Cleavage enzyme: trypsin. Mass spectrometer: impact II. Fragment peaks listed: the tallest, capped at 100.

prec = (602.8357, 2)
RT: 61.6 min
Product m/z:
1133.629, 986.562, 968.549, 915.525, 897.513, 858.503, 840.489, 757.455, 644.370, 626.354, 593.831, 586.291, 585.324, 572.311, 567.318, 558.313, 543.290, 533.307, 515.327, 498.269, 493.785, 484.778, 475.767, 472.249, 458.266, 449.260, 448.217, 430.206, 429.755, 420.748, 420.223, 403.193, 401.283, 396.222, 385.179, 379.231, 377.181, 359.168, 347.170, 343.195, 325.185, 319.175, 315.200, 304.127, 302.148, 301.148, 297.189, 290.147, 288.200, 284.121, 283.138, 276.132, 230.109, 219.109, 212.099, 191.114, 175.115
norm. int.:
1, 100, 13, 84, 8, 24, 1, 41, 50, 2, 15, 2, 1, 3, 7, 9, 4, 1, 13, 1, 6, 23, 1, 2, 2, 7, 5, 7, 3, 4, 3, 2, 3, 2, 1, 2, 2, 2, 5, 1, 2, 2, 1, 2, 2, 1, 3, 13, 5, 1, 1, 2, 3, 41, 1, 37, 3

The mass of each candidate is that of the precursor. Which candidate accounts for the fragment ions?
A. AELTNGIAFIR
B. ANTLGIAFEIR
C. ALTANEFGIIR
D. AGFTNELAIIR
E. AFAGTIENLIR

Answer: E
b and y ions with a match: 4 for A, 3 for B, 4 for C, 6 for D and 17 for E.

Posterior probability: 99%
Fragment matches:
m/z 276.132: int(FAG)
m/z 288.200: y2
m/z 290.147: b3
m/z 319.175: a4
m/z 343.195: int(AGTI)
m/z 347.170: b4
m/z 377.181: int(FAGT)
m/z 379.231: y6^2
m/z 401.283: y3
m/z 420.223: a5
m/z 420.748: y7-H2O^2
m/z 429.755: y7^2
m/z 430.206: b5-H2O
m/z 448.217: b5
m/z 449.260: y8-H2O^2
m/z 458.266: y8^2
m/z 484.778: y9-H2O^2
m/z 493.785: y9^2
m/z 515.327: y4
m/z 543.290: b6-H2O
m/z 558.313: y10-H2O^2
m/z 567.318: y10^2
m/z 593.831: p-H2O^2
m/z 626.354: y5-H2O
m/z 644.370: y5
m/z 757.455: y6
m/z 840.489: y7-H2O
m/z 858.503: y7
m/z 897.513: y8-H2O
m/z 915.525: y8
m/z 968.549: y9-H2O
m/z 986.562: y9
m/z 1133.629: y10